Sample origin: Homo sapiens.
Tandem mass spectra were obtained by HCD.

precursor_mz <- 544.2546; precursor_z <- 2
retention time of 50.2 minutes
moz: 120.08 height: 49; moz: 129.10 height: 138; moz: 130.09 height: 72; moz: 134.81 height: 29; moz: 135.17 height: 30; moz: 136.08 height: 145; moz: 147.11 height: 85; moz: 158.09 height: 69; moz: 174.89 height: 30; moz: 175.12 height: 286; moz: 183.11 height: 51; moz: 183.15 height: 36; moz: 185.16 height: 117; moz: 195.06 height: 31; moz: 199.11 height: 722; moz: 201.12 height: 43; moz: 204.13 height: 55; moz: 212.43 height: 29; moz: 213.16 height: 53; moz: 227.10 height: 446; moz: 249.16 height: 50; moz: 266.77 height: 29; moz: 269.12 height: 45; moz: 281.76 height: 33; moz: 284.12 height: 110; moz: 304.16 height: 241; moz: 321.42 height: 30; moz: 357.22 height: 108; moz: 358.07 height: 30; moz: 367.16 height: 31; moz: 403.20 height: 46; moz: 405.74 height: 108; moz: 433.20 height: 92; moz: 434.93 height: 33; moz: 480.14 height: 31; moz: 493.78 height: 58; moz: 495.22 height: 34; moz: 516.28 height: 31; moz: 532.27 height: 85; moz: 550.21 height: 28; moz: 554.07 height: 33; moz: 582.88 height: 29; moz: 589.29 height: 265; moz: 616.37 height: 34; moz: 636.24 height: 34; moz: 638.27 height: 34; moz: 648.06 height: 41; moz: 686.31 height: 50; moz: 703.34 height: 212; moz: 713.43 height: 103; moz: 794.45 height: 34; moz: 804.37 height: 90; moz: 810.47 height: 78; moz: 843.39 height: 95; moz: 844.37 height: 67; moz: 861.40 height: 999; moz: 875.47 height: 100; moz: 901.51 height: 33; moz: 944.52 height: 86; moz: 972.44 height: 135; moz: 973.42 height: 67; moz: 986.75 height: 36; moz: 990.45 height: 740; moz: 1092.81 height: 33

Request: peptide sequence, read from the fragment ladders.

Precursor at m/z 544.2546 and 2+, hence neutral mass 1086.495 Da.

y ladder, read from the C-terminal end, beginning with water plus a proton (19.018):
y1 175.12: +156.10 = R
y2 304.16: +129.04 = E
y3 433.20: +129.04 = E
y4 532.27: +99.07 = V
y5 589.29: +57.02 = G
y6 703.34: +114.05 = N
y8 861.40: +158.06 = a gap (could be A + S, or G + T, in either order)
y9 990.45: +129.05 = E
Spacing between the final y ion and MH+: 97.05 = P

From a start of one proton (1.007), the b ions read from the N-terminal end:
b2 227.10: +226.09 = a gap (could be E + P, in either order)
b3 284.12: +57.02 = G

Given the precursor mass, the b ion at 284.12 and the y ion at 703.34 break bonds that are 101.05 apart: T

This spectrum was matched to PEGTNGVEER, which has a computed mass of 1086.494 Da.

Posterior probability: 99%
Assignments:
  175.12 y(1)
  304.16 y(2)
  433.20 y(3)
  532.27 y(4)
  589.29 y(5)
  703.34 y(6)
  861.40 y(8)
  990.45 y(9)
  227.10 b(2)
  284.12 b(3)
  158.09 y(1)-NH3
  686.31 y(6)-NH3
  843.39 y(8)-H2O
  844.37 y(8)-NH3
  972.44 y(9)-H2O
  973.42 y(9)-NH3
  367.16 b(4)-H2O
  638.27 b(7)-NH3
  199.11 a(2)